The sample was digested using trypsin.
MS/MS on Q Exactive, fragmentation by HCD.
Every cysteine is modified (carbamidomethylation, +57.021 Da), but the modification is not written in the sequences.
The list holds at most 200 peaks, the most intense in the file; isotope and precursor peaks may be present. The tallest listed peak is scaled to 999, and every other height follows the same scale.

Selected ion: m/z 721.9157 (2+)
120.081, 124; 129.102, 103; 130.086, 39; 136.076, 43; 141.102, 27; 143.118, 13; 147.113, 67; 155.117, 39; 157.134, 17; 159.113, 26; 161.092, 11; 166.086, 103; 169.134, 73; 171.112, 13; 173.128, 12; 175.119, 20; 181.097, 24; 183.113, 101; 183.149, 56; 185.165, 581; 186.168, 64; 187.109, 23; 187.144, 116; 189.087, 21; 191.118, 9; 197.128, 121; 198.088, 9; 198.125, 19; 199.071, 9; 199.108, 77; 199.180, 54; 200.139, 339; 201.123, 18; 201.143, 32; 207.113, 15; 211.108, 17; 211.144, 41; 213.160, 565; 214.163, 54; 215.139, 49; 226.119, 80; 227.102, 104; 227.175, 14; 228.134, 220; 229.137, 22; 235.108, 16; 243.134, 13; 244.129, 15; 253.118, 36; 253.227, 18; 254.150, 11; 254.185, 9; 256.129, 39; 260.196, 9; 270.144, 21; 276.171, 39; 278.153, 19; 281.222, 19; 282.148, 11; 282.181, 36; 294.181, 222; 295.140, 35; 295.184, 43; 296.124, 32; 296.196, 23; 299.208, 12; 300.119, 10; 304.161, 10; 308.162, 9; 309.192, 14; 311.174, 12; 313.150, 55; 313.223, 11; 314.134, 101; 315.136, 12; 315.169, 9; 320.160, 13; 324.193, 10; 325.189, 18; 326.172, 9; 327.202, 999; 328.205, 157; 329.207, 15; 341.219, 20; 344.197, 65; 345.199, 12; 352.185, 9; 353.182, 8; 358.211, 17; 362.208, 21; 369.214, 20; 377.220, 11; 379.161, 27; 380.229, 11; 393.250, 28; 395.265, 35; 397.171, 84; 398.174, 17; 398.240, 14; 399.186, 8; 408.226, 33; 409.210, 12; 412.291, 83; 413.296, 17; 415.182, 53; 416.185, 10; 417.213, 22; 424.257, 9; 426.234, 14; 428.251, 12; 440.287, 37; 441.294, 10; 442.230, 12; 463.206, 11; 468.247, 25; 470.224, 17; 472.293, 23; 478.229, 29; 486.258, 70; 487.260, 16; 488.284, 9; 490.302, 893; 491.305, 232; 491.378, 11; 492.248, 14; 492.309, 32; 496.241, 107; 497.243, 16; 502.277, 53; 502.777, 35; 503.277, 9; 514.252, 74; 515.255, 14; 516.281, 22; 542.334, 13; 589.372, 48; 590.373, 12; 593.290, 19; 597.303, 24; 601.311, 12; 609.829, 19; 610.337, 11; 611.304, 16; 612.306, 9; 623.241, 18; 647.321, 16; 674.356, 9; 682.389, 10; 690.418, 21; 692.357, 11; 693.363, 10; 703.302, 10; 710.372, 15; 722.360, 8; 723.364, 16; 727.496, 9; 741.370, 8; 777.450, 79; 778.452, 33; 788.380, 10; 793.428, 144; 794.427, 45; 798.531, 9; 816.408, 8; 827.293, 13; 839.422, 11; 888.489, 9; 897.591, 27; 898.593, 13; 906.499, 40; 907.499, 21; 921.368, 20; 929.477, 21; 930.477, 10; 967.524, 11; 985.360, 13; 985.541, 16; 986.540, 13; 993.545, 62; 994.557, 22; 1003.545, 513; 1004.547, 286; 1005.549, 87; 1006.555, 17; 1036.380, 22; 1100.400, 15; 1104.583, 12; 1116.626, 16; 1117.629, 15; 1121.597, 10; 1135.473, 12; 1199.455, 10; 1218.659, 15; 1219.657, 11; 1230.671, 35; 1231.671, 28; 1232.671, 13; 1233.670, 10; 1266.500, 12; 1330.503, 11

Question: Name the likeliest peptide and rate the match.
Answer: VINIPESTVPVFK, 0.99

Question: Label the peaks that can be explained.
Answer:
| m/z | ion |
|---|---|
| 120.081 | F immonium |
| 129.102 | y1-H2O |
| 130.086 | y1-NH3 |
| 147.113 | y1 |
| 161.092 | int(ST-CO) |
| 169.134 | int(VP-CO) |
| 173.128 | int(TV-CO) |
| 183.113 | int(TV-H2O) |
| 183.149 | int(IP-CO) |
| 185.165 | a2 |
| 186.168 | a2 M+1 |
| 189.087 | int(ST) |
| 197.128 | int(VP) |
| 199.108 | int(PE-CO) |
| 200.139 | int(IN-CO) |
| 201.123 | int(TV) |
| 201.143 | int(IN-CO) M+1 |
| 211.144 | int(IP) |
| 213.160 | b2 |
| 214.163 | b2 M+1 |
| 227.102 | int(PE) |
| 228.134 | int(IN) |
| 229.137 | int(IN) M+1 |
| 276.171 | y2-H2O |
| 294.181 | y2 |
| 295.184 | y2 M+1 |
| 296.124 | int(PES-H2O) |
| 296.196 | int(VPV) |
| 299.208 | a3 |
| 309.192 | b3-H2O |
| 314.134 | int(PES) |
| 315.136 | int(PES) M+1 |
| 325.189 | int(NIP) |
| 327.202 | b3 |
| 328.205 | b3 M+1 |
| 329.207 | b3 M+2 |
| 341.219 | int(INI) |
| 344.197 | int(PVF) |
| 345.199 | int(PVF) M+1 |
| 393.250 | y3 |
| 412.291 | a4 |
| 413.296 | a4 M+1 |
| 415.182 | int(PEST) |
| 416.185 | int(PEST) M+1 |
| 440.287 | b4 |
| 441.294 | b4 M+1 |
| 472.293 | y4-H2O |
| 490.302 | y4 |
| 491.305 | y4 M+1 |
| 492.309 | y4 M+2 |
| 502.277 | y9 2+ |
| 502.777 | y9 2+ M+1 |
| 503.277 | y9 2+ M+2 |
| 514.252 | int(PESTV) |
| 515.255 | int(PESTV) M+1 |
| 589.372 | y5 |
| 590.373 | y5 M+1 |
| 611.304 | int(PESTVP) |
| 612.306 | int(PESTVP) M+1 |
| 690.418 | y6 |
| 777.450 | y7 |
| 778.452 | y7 M+1 |
| 888.489 | y8-H2O |
| 906.499 | y8 |
| 907.499 | y8 M+1 |
| 985.541 | y9-H2O |
| 986.540 | y9-H2O M+1 |
| 1003.545 | y9 |
| 1004.547 | y9 M+1 |
| 1005.549 | y9 M+2 |
| 1006.555 | y9 M+3 |
| 1116.626 | y10 |
| 1117.629 | y10 M+1 |
| 1230.671 | y11 |
| 1231.671 | y11 M+1 |
| 1232.671 | y11 M+2 |
| 1233.670 | y11 M+3 |

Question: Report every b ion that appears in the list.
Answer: b2, b3 and b4.

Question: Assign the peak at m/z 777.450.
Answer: The peak at m/z 777.450 is the ion y7, which here means the last 7 residues (STVPVFK), charge 1+.